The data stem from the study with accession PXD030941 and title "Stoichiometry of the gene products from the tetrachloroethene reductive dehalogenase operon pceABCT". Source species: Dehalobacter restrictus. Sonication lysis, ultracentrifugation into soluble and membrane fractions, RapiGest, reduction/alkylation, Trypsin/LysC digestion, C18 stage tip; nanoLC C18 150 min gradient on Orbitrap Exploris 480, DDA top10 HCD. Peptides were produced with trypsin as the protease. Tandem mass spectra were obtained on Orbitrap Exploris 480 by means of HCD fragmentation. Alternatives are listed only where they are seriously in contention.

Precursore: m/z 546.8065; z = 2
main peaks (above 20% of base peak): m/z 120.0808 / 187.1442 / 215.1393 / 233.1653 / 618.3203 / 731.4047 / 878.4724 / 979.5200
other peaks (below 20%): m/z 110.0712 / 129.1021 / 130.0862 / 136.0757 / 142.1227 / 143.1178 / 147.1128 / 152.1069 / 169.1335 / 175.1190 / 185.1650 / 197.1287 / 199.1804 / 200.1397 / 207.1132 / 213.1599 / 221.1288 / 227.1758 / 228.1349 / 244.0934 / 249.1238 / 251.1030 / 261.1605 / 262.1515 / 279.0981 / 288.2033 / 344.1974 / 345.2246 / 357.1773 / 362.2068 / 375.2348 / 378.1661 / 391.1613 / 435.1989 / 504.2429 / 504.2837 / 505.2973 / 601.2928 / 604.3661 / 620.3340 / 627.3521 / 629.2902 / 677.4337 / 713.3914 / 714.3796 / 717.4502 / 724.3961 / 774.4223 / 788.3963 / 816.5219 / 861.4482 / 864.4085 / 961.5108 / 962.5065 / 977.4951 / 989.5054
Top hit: ITFINEISR
Assignment confidence: 0.99
Next best: nothing close
Molecular formula: C49H81N13O15; Precursor error: +0.9 ppm; Share of listed intensity explained: 72%; Cleavages seen: 7 of 8; Protein: UDP-glucose 6-dehydrogenase (GQ588_09945, A0A857DJF3); Residues: 222-230; Observed mass: 1091.598 Da
Peak annotations: 175.12 is y1 | 262.15 is y2 | 375.23 is y3 | 618.32 is y5 | 731.40 is y6 | 878.47 is y7 | 979.52 is y8 | 215.14 is b2 | 362.21 is b3 | 601.29 is y5-NH3 | 713.39 is y6-H2O | 714.38 is y6-NH3 | 861.45 is y7-NH3 | 961.51 is y8-H2O | 197.13 is b2-H2O | 344.20 is b3-H2O | 187.14 is a2 | 200.14 is int. IN-CO | 221.13 is int. TF-CO | 228.13 is int. IN | 233.17 is int. FI-CO | 244.09 is int. NE | 249.12 is int. TF | 261.16 is int. FI | 357.18 is int. INE | 504.24 is int. FINE | 120.08 is imm F | 962.51 is y8-H2O isotope